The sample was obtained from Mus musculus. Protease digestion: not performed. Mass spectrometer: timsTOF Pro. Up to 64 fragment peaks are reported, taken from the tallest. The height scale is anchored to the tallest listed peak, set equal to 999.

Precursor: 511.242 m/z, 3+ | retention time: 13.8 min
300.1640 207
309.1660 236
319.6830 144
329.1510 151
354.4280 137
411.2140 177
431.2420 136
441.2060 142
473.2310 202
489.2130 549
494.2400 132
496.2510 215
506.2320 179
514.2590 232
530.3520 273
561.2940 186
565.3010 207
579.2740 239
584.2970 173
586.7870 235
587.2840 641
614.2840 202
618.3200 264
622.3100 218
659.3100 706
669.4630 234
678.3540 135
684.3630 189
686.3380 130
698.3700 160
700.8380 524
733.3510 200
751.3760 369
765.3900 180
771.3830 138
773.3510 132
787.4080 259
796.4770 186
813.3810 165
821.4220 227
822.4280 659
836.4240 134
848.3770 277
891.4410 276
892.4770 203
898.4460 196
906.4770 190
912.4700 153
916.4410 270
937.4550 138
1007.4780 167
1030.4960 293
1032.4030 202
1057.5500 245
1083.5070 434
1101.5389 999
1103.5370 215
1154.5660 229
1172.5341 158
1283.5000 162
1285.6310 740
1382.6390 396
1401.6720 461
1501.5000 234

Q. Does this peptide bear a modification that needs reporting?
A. Negative.

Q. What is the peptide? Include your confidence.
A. MDLAANEKAVHADF
Confidence in the match: 99%

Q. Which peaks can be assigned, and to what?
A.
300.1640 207 ?
309.1660 236 ?
319.6830 144 ?
329.1510 151 ?
354.4280 137 ?
411.2140 177 ?
431.2420 136 ?
441.2060 142 ?
473.2310 202 ?
489.2130 549 y4
494.2400 132 ?
496.2510 215 ?
506.2320 179 ?
514.2590 232 ?
530.3520 273 ?
561.2940 186 ?
565.3010 207 ?
579.2740 239 ?
584.2970 173 ?
586.7870 235 y11^2+
587.2840 641 ?
614.2840 202 ?
618.3200 264 ?
622.3100 218 ?
659.3100 706 y6
669.4630 234 ?
678.3540 135 ?
684.3630 189 ?
686.3380 130 ?
698.3700 160 ?
700.8380 524 y13^2+
733.3510 200 ?
751.3760 369 ?
765.3900 180 ?
771.3830 138 ?
773.3510 132 ?
787.4080 259 y7
796.4770 186 ?
813.3810 165 ?
821.4220 227 ?
822.4280 659 ?
836.4240 134 ?
848.3770 277 ?
891.4410 276 ?
892.4770 203 ?
898.4460 196 y8-H2O
906.4770 190 ?
912.4700 153 ?
916.4410 270 y8
937.4550 138 ?
1007.4780 167 ?
1030.4960 293 y9
1032.4030 202 ?
1057.5500 245 ?
1083.5070 434 y10-H2O
1101.5389 999 y10
1103.5370 215 ?
1154.5660 229 y11-H2O
1172.5341 158 ?
1283.5000 162 ?
1285.6310 740 y12
1382.6390 396 ?
1401.6720 461 ?
1501.5000 234 ?

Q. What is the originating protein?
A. COP9 signalosome complex subunit 9 (Cops9, Q3U898), residues 30 to 43.

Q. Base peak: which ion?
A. For m/z 1101.5389, the assignment is y10: the last 10 residues (ANEKAVHADF), charge 1+.

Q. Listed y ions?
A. y4, y6, y7, y8, y9, y10, y11, y12 and y13.